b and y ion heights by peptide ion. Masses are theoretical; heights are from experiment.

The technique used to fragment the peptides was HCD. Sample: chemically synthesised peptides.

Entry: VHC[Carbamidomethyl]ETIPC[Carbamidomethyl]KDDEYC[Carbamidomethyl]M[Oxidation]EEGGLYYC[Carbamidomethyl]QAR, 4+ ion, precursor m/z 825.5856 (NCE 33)
> 175.119;1681 <y1>
> 237.135;4128 <b2>
> 246.156;1083 <y2>
> 267.626;269 <y4++>
> 314.131;199 <b5++>
> 349.158;891 <y5++>
> 374.215;1545 <y3>
> 397.165;1651 <b3>
> 430.690;867 <y6++>
> 487.232;120 <y7++>
> 526.208;998 <b4>
> 534.245;6362 <y4>
> 627.255;3086 <b5>
> 678.290;437 <b11++>
> 697.309;9999 <y5>
> 740.340;6210 <b6>
> 742.811;1161 <b12++>
> 824.343;851 <b13++>
> 837.392;151 <b7>
> 860.372;9999 <y6>
> 904.358;485 <b14++>
> 908.360;1987 <y14++>
> 925.378;195 <y22+++>
> 973.456;1374 <y7>
> 977.876;346 <b15++>
> 997.423;358 <b8>
> 1030.477;1609 <y8>
> 1042.397;312 <b16++>
> 1042.408;312 <b25+++>
> 1087.499;5424 <y9>
> 1163.940;541 <b19++>
> 1216.542;1252 <y10>
> 1345.584;669 <y11>
> 1355.572;183 <b11>
> 1484.615;152 <b12>
> 1647.678;252 <b13>

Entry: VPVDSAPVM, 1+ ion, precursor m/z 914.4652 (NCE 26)
> 197.128;1450 <b2>
> 249.127;154 <y2>
> 296.197;583 <b3>
> 346.180;4316 <y3>
> 411.224;1495 <b4>
> 417.217;929 <y4>
> 498.256;1206 <b5>
> 504.249;175 <y5>
> 569.293;9999 <b6>
> 619.276;369 <y6>
> 666.346;898 <b7>
> 765.414;2773 <b8>
> 815.397;959 <y8>

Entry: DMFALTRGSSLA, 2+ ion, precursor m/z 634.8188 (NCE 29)
> 203.139;2595 <y2>
> 247.075;9023 <b2>
> 290.171;400 <y3>
> 377.203;92 <y4>
> 394.143;6450 <b3>
> 402.732;199 <y8++>
> 418.210;142 <b7++>
> 434.225;142 <y5>
> 446.721;208 <b8++>
> 465.180;3232 <b4>
> 490.237;240 <b9++>
> 511.785;953 <y10++>
> 533.753;134 <b10++>
> 578.264;632 <b5>
> 590.326;2044 <y6>
> 679.312;192 <b6>
> 691.373;7167 <y7>
> 804.457;8222 <y8>
> 835.413;1161 <b7>
> 875.495;9999 <y9>
> 892.435;300 <b8>
> 979.467;1560 <b9>
> 1022.563;5698 <y10>
> 1066.499;4646 <b10>
> 1179.583;320 <b11>

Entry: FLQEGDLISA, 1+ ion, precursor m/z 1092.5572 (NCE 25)
> 261.160;560 <b2>
> 389.218;1431 <b3>
> 518.261;1683 <b4>
> 575.282;679 <b5>
> 690.309;4367 <b6>
> 704.346;456 <y7>
> 803.393;9999 <b7>
> 832.405;1417 <y8>
> 916.477;8822 <b8>
> 1003.509;2397 <b9>

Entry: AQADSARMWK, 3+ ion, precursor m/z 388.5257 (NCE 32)
> 147.113;9999 <y1>
> 200.103;2859 <b2>
> 333.192;1716 <y2>
> 346.189;603 <y5++>
> 389.705;5649 <y6++>
> 447.219;3559 <y7++>
> 464.233;506 <y3>
> 482.737;3886 <y8++>
> 620.334;1048 <y4>
> 691.371;1821 <y5>
> 778.403;4392 <y6>
> 893.430;2802 <y7>
> 964.467;320 <y8>

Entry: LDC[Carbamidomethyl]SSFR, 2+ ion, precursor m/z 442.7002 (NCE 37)
> 175.119;4350 <y1>
> 229.118;1683 <b2>
> 322.187;1499 <y2>
> 328.645;193 <y5++>
> 389.149;139 <b3>
> 409.219;3081 <y3>
> 496.251;6205 <y4>
> 656.282;9999 <y5>
> 710.281;146 <b6>
> 771.309;7841 <y6>

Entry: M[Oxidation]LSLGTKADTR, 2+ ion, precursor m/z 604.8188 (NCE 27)
> 175.119;279 <y1>
> 261.127;2049 <b2>
> 276.167;9999 <y2>
> 348.159;712 <b3>
> 374.701;78 <y7++>
> 391.194;178 <y3>
> 431.243;247 <y8++>
> 461.243;90 <b4>
> 462.231;425 <y4>
> 474.759;1678 <y9++>
> 518.264;148 <b5>
> 531.301;202 <y10++>
> 590.326;414 <y5>
> 619.312;119 <b6>
> 691.373;510 <y6>
> 747.407;118 <b7>
> 748.395;2649 <y7>
> 818.444;144 <b8>
> 861.479;1423 <y8>
> 933.471;5776 <b9>
> 948.511;2744 <y9>
> 1061.595;266 <y10>

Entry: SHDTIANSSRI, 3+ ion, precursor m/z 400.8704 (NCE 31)
> 132.102;308 <y1>
> 225.098;7162 <b2>
> 340.125;4746 <b3>
> 375.235;2871 <y3>
> 441.173;9999 <b4>
> 462.267;6171 <y4>
> 554.257;2727 <b5>
> 576.310;8495 <y5>
> 625.294;1371 <b6>
> 647.347;2783 <y6>

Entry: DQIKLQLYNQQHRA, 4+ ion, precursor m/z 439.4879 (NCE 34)
> 192.111;862 <y3++>
> 244.093;9999 <b2>
> 246.156;3608 <y2>
> 320.170;1130 <y5++>
> 357.177;1105 <b3>
> 377.191;6269 <y6++>
> 383.215;9032 <y3>
> 424.227;708 <y10+++>
> 458.723;9106 <y7++>
> 485.272;848 <b4>
> 511.274;6005 <y4>
> 515.265;4470 <y8++>
> 579.294;2480 <y9++>
> 598.356;1212 <b5>
> 635.836;5869 <y10++>
> 639.332;3657 <y5>
> 699.884;1744 <y11++>
> 726.414;594 <b6>
> 753.375;4375 <y6>
> 916.438;1758 <y7>
> 1029.522;1105 <y8>

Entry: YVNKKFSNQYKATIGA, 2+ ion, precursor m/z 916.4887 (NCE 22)
> 263.139;170 <b2>
> 377.182;188 <b3>
> 432.245;222 <y5>
> 505.277;413 <b4>
> 560.340;320 <y6>
> 633.372;616 <b5>
> 700.870;1207 <b11++>
> 723.404;276 <y7>
> 728.401;256 <y13++>
> 736.388;1828 <b12++>
> 780.440;578 <b6>
> 785.423;620 <y14++>
> 786.912;2468 <b13++>
> 834.957;1269 <y15++>
> 843.454;9999 <b14++>
> 871.965;1985 <b15++>
> 1052.537;514 <y10>
> 1109.574;295 <b9>
> 1199.605;712 <y11>
> 1272.637;388 <b10>
> 1327.700;497 <y12>
> 1400.732;381 <b11>

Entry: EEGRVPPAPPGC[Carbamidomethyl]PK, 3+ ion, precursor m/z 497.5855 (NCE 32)
> 147.113;460 <y1>
> 244.166;1215 <y2>
> 259.092;103 <b2>
> 279.639;1324 <y5++>
> 286.145;287 <b5++>
> 316.114;220 <b3>
> 328.165;7939 <y6++>
> 334.672;2435 <b6++>
> 383.198;864 <b7++>
> 404.196;541 <y3>
> 418.717;292 <b8++>
> 460.737;550 <y9++>
> 461.218;970 <y4>
> 467.243;114 <b9++>
> 472.215;780 <b4>
> 544.280;129 <b11++>
> 558.270;9999 <y5>
> 571.283;1660 <b5>
> 616.832;662 <y12++>
> 655.323;8925 <y6>
> 668.336;235 <b6>
> 681.353;200 <y13++>
> 726.360;721 <y7>
> 765.389;81 <b7>
> 823.413;609 <y8>
> 836.426;4638 <b8>
> 920.466;73 <y9>

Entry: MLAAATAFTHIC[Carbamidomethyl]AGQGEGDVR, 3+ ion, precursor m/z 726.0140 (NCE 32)
> 175.119;1354 <y1>
> 245.132;7402 <b2>
> 274.187;9999 <y2>
> 316.169;4946 <b3>
> 387.206;958 <b4>
> 389.214;188 <y3>
> 446.236;1073 <y4>
> 458.243;194 <b5>
> 559.291;103 <b6>
> 575.278;220 <y5>
> 581.269;82 <y11++>
> 632.300;1365 <y6>
> 649.799;2076 <y12++>
> 700.323;1609 <y13++>
> 760.358;386 <y7>
> 773.857;1279 <y14++>
> 801.382;151 <b16++>
> 809.376;1369 <y15++>
> 817.380;1949 <y8>
> 859.899;2270 <y16++>
> 888.417;1860 <y9>
> 895.418;2104 <y17++>
> 930.937;1971 <y18++>
> 966.455;3828 <y19++>
> 1022.997;380 <y20++>
> 1048.448;5810 <y10>
> 1161.532;3142 <y11>
> 1298.591;2099 <y12>
> 1399.638;1352 <y13>
> 1546.707;588 <y14>
> 1617.744;201 <y15>

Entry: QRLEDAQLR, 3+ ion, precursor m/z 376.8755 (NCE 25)
> 143.087;176 <b2++>
> 144.605;80 <y2++>
> 175.119;2737 <y1>
> 199.629;738 <b3++>
> 208.634;382 <y3++>
> 244.153;539 <y4++>
> 264.150;460 <b4++>
> 285.167;1385 <b2>
> 288.203;8676 <y2>
> 301.666;77 <y5++>
> 321.664;1450 <b5++>
> 357.182;458 <b6++>
> 398.251;1548 <b3>
> 416.262;9999 <y3>
> 422.730;67 <y7++>
> 487.299;5405 <y4>
> 500.780;1639 <y8++>
> 527.294;1643 <b4>
> 602.326;4570 <y5>
> 642.321;5693 <b5>
> 713.358;2331 <b6>
> 731.368;676 <y6>
> 841.416;288 <b7>
> 844.452;471 <y7>

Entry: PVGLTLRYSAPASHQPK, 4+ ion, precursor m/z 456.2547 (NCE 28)
> 147.113;3408 <y1>
> 197.128;4965 <b2>
> 244.166;2722 <y2>
> 254.150;964 <b3>
> 255.145;2324 <y4++>
> 298.661;1116 <y5++>
> 372.224;898 <y3>
> 382.706;9848 <y7++>
> 418.225;1233 <y8++>
> 450.769;839 <b8++>
> 452.246;2289 <y12+++>
> 494.285;2245 <b9++>
> 509.283;2033 <y4>
> 523.623;1056 <y14+++>
> 526.951;2488 <b15+++>
> 529.803;5629 <b10++>
> 542.630;9999 <y15+++>
> 575.653;3527 <y16+++>
> 578.330;1035 <b11++>
> 596.315;4890 <y5>
> 613.848;1199 <b12++>
> 667.352;3286 <y6>
> 677.865;932 <y12++>
> 728.389;6342 <y13++>
> 764.405;3518 <y7>
> 813.442;3088 <y15++>